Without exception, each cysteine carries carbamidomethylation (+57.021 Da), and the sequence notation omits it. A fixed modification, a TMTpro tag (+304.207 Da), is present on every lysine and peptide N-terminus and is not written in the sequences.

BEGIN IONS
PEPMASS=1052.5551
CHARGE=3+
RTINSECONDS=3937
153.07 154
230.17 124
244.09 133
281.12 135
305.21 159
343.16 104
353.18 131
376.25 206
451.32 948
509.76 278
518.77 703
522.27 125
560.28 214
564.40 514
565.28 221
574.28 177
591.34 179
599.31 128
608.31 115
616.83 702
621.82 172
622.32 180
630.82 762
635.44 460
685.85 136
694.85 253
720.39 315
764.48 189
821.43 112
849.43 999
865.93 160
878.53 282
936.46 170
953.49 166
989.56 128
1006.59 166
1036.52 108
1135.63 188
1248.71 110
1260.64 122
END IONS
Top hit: ASQEESM(ox)QIQVQDILEQNEALK [99%]
Calculated mass: 3154.6313 Da | Precursor mass error: +3.9 ppm | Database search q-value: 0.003 | Protein's organism: Rattus norvegicus | Precursor neutral mass: 3154.643 Da
Ions assigned: int. QD (244.09), whole tag (305.21), int. VQD (343.16), b1 (376.25), y1 (451.32), y2 (564.40), b3 (591.34), y3 (635.44), b4 (720.39), y4 (764.48), a5 (821.43), b5 (849.43), y5 (878.53), b6 (936.46), y6-NH3 (989.56), y6 (1006.59), y7 (1135.63), y8 (1248.71), b9-CH4SO (1260.64)

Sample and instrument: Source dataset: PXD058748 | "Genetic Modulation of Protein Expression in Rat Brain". Taxonomy: Rattus norvegicus. Experimental condition: material: whole brain. The sample was digested using trypsin. The measurements used Orbitrap Fusion as the mass spectrometer and HCD for fragmentation.